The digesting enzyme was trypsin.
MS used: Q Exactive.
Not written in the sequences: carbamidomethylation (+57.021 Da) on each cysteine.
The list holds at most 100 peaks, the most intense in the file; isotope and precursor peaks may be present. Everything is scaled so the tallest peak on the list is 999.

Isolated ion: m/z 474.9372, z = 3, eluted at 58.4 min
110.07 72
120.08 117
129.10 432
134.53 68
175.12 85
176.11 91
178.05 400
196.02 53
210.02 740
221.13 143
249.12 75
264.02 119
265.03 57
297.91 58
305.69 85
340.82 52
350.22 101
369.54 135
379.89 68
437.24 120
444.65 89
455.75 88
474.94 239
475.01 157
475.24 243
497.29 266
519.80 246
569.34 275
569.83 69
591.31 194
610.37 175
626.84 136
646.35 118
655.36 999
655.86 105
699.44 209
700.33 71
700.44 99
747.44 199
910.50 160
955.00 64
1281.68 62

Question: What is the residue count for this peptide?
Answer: Length: 12 residues.

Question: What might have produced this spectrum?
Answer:
#1 IGDVKYHLGHRK [very strong]

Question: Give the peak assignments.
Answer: 655.36 -> y11++; 129.10 -> y1-H2O; 569.34 -> y9++; 497.29 -> y4; 519.80 -> y8++; 474.94 -> precursor+++; 747.44 -> y6; 610.37 -> y5; 910.50 -> y7; 626.84 -> y10++; 437.24 -> y11+++; 646.35 -> y11-H2O++; 655.86 -> y11++ iso1; 455.75 -> y7++; 305.69 -> y5++; 110.07 -> imm(H); 379.89 -> y9+++